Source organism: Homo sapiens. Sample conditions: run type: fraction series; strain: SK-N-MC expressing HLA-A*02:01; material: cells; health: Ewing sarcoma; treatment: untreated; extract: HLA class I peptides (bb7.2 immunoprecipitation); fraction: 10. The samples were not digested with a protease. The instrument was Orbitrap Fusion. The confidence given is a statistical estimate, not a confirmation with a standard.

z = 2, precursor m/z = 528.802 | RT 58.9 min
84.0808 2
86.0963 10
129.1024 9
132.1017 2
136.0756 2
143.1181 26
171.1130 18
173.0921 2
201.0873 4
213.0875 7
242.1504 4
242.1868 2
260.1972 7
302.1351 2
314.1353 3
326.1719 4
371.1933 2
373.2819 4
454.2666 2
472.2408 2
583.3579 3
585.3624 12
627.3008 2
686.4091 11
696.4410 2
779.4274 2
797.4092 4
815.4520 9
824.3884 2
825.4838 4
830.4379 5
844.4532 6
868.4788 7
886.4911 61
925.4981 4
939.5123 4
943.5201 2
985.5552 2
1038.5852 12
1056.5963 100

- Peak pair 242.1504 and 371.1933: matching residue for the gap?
  Spacing 129.0429 -> glutamate (E), residue mass 129.0426.

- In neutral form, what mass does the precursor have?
  That works out to 1055.589 Da: (m/z − 1.00728) × 2.

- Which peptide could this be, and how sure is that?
  AVAETPDIKL
Reliability: very high, 99%

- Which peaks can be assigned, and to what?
  m/z 84.08: imm. K-NH3
m/z 86.10: imm. L/I
m/z 132.10: y1
m/z 143.12: a2
m/z 171.11: b2
m/z 173.09: internal AE-CO
m/z 201.09: internal AE
m/z 213.09: internal PD
m/z 242.15: b3
m/z 242.19: y2-H2O
m/z 260.20: y2
m/z 302.14: internal AET
m/z 314.14: internal TPD
m/z 326.17: internal PDI
m/z 371.19: b4
m/z 373.28: y3
m/z 454.27: internal PDIK
m/z 472.24: b5
m/z 585.36: y5
m/z 686.41: y6
m/z 797.41: b8
m/z 815.45: y7
m/z 868.48: y8-H2O
m/z 886.49: y8
m/z 925.50: b9
m/z 985.56: y9
m/z 1056.60: prec

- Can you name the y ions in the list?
  y1, y2, y3, y5, y6, y7, y8 and y9.